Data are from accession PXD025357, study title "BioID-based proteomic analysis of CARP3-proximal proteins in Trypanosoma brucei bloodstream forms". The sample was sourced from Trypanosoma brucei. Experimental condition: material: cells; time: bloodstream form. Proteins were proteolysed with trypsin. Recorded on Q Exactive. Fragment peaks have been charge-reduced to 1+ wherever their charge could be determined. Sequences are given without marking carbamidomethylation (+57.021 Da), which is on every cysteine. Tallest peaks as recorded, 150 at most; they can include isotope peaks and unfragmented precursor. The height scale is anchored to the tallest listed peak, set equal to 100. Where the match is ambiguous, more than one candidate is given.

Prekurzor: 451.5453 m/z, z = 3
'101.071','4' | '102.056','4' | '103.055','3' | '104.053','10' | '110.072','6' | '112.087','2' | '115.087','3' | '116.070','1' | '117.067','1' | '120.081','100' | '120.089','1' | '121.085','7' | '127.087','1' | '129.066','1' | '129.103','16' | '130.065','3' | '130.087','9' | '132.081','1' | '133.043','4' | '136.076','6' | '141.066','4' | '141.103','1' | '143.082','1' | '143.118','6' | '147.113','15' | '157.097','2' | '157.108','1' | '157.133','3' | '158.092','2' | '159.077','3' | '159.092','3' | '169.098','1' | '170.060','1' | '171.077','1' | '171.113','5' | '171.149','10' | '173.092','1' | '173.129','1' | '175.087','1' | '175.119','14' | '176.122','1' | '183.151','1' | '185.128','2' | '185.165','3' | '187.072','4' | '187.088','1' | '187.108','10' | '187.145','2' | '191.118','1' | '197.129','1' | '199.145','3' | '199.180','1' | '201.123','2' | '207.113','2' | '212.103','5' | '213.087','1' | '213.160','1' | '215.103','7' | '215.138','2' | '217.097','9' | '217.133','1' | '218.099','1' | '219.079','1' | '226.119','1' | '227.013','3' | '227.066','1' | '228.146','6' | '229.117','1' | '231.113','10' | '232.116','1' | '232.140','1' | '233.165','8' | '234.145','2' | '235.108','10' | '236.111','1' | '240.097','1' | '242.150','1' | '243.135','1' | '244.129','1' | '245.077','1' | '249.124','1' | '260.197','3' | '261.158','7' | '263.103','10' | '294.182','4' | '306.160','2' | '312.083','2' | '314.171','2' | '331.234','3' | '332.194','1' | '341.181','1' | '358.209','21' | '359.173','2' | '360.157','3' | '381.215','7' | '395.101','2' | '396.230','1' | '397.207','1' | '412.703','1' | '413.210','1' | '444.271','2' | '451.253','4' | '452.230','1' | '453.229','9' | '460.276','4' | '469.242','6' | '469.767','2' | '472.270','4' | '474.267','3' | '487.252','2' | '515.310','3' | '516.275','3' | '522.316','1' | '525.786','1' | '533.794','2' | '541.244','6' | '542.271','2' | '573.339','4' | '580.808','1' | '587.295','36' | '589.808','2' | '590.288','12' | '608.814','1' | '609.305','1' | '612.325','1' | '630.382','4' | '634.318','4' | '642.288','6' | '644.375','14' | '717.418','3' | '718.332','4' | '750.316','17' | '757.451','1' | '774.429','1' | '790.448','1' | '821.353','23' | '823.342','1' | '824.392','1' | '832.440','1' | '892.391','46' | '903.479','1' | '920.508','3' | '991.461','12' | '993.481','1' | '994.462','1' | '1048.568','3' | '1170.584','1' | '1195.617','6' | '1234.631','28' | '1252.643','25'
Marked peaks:
- y1 +R, 175.119
- y2 +M, 306.160
- y3 +F, 453.229
- y4 +H, 590.288
- y5 +C, 750.316
- y6 +A, 821.353
- y7 +A, 892.391
- y8 +V, 991.461
- b2 +FD, 263.103
- y1-H2O, 157.108
- y1-NH3, 158.092
- a2, 235.108
- internal-VAA, 242.150
- internal-DVV, 314.171
- imm. M, 104.053
- imm. H, 110.072
- imm. R-NH3, 112.087
- imm. F, 120.081
- imm. C(cam), 133.043
- imm. F iso1, 121.085
- y1 iso1, 176.122
- a2 iso1, 236.111
Proposed peptide: FDVVAACHFMR
Est. probability: 99%
Modifications: only the fixed ones; Molecular formula: C60H89N17O15S2; Calculated mass: 1351.6165 Da; Explained intensity: 38%; Bonds covered: 9 of 10; Protein: AB hydrolase-1 domain-containing protein (Tb08.26E13.490, Q57X06); Residues: 301-311; Organism: Trypanosoma brucei; Neutral mass: 1351.614 Da; Residues whose order the peaks leave open: F1-D2